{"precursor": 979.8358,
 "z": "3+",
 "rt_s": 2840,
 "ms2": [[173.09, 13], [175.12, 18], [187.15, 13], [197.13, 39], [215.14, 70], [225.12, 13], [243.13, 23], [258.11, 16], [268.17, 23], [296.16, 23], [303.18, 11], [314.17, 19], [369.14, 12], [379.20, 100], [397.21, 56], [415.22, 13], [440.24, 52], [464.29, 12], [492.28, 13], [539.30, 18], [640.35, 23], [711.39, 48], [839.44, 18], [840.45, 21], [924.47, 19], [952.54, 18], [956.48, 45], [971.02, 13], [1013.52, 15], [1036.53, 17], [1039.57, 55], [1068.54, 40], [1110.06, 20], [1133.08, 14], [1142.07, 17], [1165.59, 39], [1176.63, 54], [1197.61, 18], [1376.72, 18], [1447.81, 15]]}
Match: EIATLQEQLM[Oxidation]TSEATVHSLQATVHQR - confident, 99%
Modified residues: oxidation on M10; Calculated mass: 2936.4662 Da; Observed mass: 2936.486 Da; Stretches of unproven order: E1-I2, L5-L9, M10-V16
Interpreted peaks: 173.09 int(AT) | 175.12 y1 | 215.14 a2 | 225.12 b2-H2O | 243.13 b2 | 258.11 int(QE) | 296.16 b3-H2O | 303.18 y2 | 314.17 b3 | 397.21 b4-H2O | 415.22 b4 | 440.24 y3 | 539.30 y4 | 640.35 y5 | 711.39 y6 | 839.44 y7 | 924.47 y17-CH4SO^2+ | 952.54 y8 | 956.48 y17^2+ | 1039.57 y9 | 1068.54 y19-NH3^2+ | 1176.63 y10

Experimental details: Biological source: Homo sapiens. Cleaved with trypsin. Fragmentation | HCD.